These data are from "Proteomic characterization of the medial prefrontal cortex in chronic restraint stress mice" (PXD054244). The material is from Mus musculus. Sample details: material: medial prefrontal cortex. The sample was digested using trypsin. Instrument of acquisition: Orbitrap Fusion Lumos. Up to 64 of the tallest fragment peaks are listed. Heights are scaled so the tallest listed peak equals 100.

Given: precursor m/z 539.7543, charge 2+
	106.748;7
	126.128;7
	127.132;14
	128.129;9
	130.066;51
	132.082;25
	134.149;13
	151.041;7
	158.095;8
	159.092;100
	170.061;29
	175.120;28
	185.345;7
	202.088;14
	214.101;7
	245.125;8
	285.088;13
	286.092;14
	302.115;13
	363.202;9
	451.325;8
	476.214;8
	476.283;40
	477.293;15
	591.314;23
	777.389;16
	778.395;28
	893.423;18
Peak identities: 175.12: y1; 363.20: y3; 476.28: y4; 591.31: y5; 777.39: y6; 302.12: b2; 158.10: y1-NH3; 245.13: y2-NH3; 159.09: imm(W)
Best hit: WDWDLTSR 99%
Precursor error: +5.6 ppm; Share of listed intensity explained: 46%; Bonds covered: 5 of 7; Organism: Mus musculus; Specificity: one end was not made by the enzyme; Stretches of unproven order: W1-D2, T6-S7